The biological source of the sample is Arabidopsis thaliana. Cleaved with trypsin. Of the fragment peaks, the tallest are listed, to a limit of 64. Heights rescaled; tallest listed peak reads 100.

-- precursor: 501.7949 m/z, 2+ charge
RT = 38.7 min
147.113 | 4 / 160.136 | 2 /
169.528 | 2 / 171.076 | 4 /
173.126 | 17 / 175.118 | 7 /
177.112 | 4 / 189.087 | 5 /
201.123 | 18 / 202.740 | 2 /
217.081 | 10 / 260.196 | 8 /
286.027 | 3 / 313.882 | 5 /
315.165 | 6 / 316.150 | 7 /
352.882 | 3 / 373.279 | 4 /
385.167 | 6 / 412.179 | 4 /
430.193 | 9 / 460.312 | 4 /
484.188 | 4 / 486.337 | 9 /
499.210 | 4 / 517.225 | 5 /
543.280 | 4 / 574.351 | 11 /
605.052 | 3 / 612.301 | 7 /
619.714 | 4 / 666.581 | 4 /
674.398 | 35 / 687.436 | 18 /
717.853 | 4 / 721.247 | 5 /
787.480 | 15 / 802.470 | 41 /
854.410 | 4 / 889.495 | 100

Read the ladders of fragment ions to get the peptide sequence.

Given a precursor m/z of 501.7949 and a charge of 2+, the neutral mass equals 1001.575 Da.

The y ions, taken from the C-terminus, build up from water plus a proton (19.018):
y1 147.113: +128.095 = K
y2 260.196: +113.083 = L/I
y3 373.279: +113.083 = L/I
y4 460.312: +87.033 = S
y5 574.351: +114.039 = N
y6 687.436: +113.085 = L/I
y7 802.470: +115.034 = D
y8 889.495: +87.025 = S
Delta (MH+ - last y): 113.09 = L/I

b series, N-terminal end first, starting from the mass of a proton (1.007):
b2 201.123: +200.116 = possibly L/I + S, or T + V (order not shown)
b3 316.150: +115.027 = D
b5 543.280: +227.130 = possibly A + R, or L/I + N, or Q + V (order not shown)

Matched to ISDINSLLK, 1001.576 Da calc. Caveat: nothing in these steps tells L from I.

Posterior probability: 99%
Marked peaks:
- y1+, 147.113
- a2+, 173.126
- b2+, 201.123
- y2+, 260.196
- int(INS), 315.165
- b3+, 316.150
- y3+, 373.279
- int(SDIN), 430.193
- y4+, 460.312
- b5+, 543.280
- y5+, 574.351
- b6-H2O+, 612.301
- y6+, 687.436
- y7+, 802.470
- y8+, 889.495